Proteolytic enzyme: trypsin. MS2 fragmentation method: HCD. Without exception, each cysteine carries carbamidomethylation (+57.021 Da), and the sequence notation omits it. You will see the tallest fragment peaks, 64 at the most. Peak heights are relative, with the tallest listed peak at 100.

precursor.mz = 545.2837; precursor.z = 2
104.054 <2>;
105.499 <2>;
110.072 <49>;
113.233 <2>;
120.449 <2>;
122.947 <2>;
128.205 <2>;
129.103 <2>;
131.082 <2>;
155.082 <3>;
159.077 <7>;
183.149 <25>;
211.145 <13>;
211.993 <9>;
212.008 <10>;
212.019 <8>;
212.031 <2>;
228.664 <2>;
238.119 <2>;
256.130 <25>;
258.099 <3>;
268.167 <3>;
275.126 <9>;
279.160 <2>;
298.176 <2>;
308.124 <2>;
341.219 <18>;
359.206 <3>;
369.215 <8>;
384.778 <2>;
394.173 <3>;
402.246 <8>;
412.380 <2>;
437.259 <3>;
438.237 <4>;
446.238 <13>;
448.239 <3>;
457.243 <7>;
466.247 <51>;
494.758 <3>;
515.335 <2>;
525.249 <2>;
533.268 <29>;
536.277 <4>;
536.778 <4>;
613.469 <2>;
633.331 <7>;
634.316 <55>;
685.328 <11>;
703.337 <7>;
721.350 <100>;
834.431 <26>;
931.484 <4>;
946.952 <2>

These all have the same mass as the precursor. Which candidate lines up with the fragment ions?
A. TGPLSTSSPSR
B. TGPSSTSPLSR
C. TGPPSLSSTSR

A, namely TGPLSTSSPSR. Matching b and y ions: 12 for A, 6 for B and 6 for C.

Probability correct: 0.99
Matched peaks: y7+ (721.350), y6+ (634.316), y9++ (466.247), y5+ (533.268), y8+ (834.431), b3+ (256.130), int PL-CO (183.149), a4+ (341.219), y4+ (446.238), int PL (211.145), b4+ (369.215), y9-H2O++ (457.243), b2+ (159.077), y7-H2O+ (703.337), p-H2O++ isotope (536.778), b5-H2O+ (438.237), y9+ (931.484), p-H2O++ (536.277), int GPL (268.167), y10++ (494.758), int GP (155.082), y3+ (359.206), a2+ (131.082), int PLS (298.176), b3-H2O+ (238.119)